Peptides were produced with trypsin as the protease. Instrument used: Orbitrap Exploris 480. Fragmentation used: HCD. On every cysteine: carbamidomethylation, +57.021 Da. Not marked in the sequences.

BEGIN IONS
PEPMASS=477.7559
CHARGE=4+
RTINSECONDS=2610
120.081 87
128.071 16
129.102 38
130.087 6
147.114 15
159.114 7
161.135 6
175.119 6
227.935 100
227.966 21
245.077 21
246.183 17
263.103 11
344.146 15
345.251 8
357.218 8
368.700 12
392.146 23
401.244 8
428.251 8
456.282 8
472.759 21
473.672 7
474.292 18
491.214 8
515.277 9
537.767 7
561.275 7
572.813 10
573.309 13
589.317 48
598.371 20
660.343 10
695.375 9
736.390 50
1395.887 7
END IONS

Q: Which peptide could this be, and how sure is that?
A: {"KIDASKSVDEVFDEVVK": "99%"}

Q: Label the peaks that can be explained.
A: 120.081 [imm F]; 736.390 [y6]; 589.317 [y5]; 129.102 [y1-H2O]; 392.146 [FDE internal]; 245.077 [DE internal]; 472.759 [b9^2+]; 474.292 [y4]; 246.183 [y2]; 344.146 [VDE internal]; 147.114 [y1]; 368.700 [y6^2+]; 263.103 [FD internal]; 660.343 [b12^2+]; 515.277 [b5]; 456.282 [y4-H2O]; 357.218 [b3]; 345.251 [y3]; 428.251 [b4]; 491.214 [DEVF internal]; 130.087 [y1-NH3]

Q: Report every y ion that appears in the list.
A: y1, y2, y3, y4, y5 and y6.

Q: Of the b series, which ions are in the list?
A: b3, b4, b5, b9 and b12.